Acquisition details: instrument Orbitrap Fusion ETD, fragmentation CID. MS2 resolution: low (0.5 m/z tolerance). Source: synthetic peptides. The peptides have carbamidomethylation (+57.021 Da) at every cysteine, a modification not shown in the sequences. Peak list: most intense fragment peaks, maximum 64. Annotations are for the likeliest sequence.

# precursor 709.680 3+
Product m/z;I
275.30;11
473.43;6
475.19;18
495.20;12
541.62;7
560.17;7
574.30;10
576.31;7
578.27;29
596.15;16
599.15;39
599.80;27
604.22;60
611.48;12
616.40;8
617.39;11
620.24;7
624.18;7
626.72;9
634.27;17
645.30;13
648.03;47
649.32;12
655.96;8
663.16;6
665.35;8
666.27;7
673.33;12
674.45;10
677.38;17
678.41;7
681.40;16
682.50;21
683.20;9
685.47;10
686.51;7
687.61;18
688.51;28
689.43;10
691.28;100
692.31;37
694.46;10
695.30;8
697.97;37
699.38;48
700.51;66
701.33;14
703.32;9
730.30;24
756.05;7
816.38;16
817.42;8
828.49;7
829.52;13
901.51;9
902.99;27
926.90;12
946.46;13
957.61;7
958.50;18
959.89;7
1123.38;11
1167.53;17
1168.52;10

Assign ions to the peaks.
y2 275.30
y5 574.30
y6 703.32
y8 946.46
y13++ 699.38
y14++ 756.05
y15++ 829.52
y16++ 902.99
b5 617.39
b6 730.30
b10++ 541.62
b17++ 926.90
b5-H2O 599.15
y17+++ or b12++ 648.03

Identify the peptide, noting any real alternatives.
1. ANHM(ox)FIPPSAVNEESPDKK, probability 99%

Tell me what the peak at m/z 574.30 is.
At m/z 574.30 the ion is y5, which denotes the last 5 residues (SPDKK), charge 1+.

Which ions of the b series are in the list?
b5, b6, b10 and b17.